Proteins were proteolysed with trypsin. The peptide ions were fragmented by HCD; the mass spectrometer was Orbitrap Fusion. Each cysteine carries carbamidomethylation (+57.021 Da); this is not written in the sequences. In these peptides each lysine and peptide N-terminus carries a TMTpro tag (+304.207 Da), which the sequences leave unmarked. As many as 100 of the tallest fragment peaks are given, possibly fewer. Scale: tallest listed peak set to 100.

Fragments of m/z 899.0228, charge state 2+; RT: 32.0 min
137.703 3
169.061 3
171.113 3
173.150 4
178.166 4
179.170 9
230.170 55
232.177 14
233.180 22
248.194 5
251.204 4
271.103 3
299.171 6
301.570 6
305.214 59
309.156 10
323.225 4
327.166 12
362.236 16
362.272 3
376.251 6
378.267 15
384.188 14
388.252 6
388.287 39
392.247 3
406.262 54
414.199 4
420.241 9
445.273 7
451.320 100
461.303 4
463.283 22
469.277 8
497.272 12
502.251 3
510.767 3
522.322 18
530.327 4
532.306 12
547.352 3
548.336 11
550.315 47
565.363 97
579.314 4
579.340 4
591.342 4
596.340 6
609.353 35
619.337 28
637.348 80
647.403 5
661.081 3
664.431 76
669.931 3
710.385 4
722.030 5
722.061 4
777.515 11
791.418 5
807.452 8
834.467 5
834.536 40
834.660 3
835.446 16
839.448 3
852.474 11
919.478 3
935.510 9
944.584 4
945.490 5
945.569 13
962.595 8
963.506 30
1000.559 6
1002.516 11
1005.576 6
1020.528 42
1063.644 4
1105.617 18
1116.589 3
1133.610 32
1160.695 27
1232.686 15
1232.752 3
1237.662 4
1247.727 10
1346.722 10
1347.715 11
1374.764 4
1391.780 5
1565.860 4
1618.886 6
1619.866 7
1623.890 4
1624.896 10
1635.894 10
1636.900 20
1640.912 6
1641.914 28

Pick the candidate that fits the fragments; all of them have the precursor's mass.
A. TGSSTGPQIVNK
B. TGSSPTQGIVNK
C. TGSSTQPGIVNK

Best fit: B

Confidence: 99%
Fragment annotation: 451.32 = y1; 565.36 = y2; 637.35 = b4; 664.43 = y3; 305.21 = intact tag; 406.26 = b1; 550.32 = b3; 1020.53 = b8; 834.54 = y5; 609.35 = a4; 1133.61 = b9; 963.51 = b7; 619.34 = b4-18; 1160.70 = y8; 463.28 = b2; 522.32 = a3; 1105.62 = a9; 835.45 = b6; 378.27 = a1; 1232.69 = b10; 384.19 = internal-PTQG; 945.57 = y6-17; 532.31 = b3-18; 327.17 = internal-PTQ; 497.27 = internal-PTQGI; 777.52 = y4; 1347.72 = b11 isotope; 548.34 = y2-17; 1002.52 = b8-18; 1346.72 = b11; 309.16 = internal-PTQ-18; 1247.73 = y9; 935.51 = a7; 962.60 = y6; 807.45 = a6; 445.27 = b2-18; 596.34 = internal-PTQGIV; 299.17 = internal-QGI; 647.40 = y3-17; 945.49 = b7-18; 1391.78 = y11; 1063.64 = y7; 414.20 = internal-SPTQ; 1374.76 = y11-17; 1116.59 = b9-17; 171.11 = internal-GI; 547.35 = y2-18